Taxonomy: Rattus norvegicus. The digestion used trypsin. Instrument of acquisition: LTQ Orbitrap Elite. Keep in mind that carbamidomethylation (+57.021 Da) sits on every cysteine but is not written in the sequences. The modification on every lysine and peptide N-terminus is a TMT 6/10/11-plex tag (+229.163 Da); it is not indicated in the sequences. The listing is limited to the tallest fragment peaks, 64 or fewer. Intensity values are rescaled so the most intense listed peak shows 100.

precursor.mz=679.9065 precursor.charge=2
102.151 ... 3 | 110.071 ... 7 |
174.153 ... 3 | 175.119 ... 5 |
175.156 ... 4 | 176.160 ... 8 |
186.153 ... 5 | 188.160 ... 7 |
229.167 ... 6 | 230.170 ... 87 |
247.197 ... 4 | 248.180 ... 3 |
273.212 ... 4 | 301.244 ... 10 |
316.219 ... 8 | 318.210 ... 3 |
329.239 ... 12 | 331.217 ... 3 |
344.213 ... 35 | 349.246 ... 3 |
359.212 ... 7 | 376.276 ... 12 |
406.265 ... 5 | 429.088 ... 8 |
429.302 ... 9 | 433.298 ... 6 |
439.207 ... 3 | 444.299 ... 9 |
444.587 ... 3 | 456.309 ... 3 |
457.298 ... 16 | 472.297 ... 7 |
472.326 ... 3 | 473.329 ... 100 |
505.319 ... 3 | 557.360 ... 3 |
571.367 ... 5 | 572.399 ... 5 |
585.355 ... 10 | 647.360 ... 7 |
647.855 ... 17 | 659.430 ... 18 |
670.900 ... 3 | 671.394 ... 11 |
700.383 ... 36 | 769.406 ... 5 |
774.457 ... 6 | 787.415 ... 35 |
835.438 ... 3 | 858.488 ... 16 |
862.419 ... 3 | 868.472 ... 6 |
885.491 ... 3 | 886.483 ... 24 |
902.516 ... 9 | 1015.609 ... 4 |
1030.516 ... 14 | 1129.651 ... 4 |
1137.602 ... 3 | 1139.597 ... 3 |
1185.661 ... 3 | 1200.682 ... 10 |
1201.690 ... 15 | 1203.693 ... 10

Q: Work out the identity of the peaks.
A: y1 376.28 | y2 473.33 | y3 572.40 | y4 659.43 | y5 774.46 | y6 902.52 | b1 344.21 | b2 457.30 | b3 585.36 | b4 700.38 | b5 787.42 | b6 886.48 | y6-NH3 885.49 | b5-H2O 769.41 | b6-H2O 868.47 | a1 316.22 | a2 429.30 | a3 557.36 | a6 858.49 | precursor-H2O^2 670.90 | precursor-NH3^2 671.39 | cleaved tag 230.17

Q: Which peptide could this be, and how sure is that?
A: NIQDSVPK
ID confidence: near certain